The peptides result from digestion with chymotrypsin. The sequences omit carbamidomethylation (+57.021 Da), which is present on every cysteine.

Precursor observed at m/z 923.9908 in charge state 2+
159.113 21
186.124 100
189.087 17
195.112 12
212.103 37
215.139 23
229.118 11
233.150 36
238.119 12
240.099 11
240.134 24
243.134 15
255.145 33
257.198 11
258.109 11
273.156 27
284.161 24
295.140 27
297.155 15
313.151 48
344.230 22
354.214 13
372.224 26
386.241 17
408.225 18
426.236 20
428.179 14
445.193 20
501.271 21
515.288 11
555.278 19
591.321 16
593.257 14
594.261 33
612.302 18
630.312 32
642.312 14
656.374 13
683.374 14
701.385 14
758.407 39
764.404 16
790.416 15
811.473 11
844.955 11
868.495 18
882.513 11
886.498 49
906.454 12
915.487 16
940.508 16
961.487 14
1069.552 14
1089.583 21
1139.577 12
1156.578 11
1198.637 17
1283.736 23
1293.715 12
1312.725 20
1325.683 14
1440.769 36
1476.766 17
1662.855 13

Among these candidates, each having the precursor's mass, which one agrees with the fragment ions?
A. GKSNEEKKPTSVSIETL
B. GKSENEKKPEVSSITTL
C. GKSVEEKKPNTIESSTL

C; GKSVEEKKPNTIESSTL. b and y ions with a match: 3 for A, 3 for B and 14 for C.

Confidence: high, 99%
Fragment annotation: b2 at 186.124, b8 at 886.498, internal PNT at 313.151, b7 at 758.407, internal PN at 212.103, y2 at 233.150, b13 at 1440.769, b3-H2O at 255.145, b6 at 630.312, b3 at 273.156, internal PNT-H2O at 295.140, b4 at 372.224, y2-H2O at 215.139, a4 at 344.230, y10 at 1089.583, b5 at 501.271, internal PNTI at 426.236, internal SVEE at 445.193, internal PNTIE at 555.278, b8-H2O at 868.495, b6-H2O at 612.302, internal ST at 189.087, internal EKK at 386.241, b11 at 1198.637, parent-NH3^2 at 915.487, b11-NH3^2 at 591.321, b14^2 at 764.404, internal IE at 243.134, internal PNTIES at 642.312, y9 at 961.487, b12^2 at 656.374, b4-H2O at 354.214, b12-H2O at 1293.715, internal KK at 257.198, internal VE at 229.118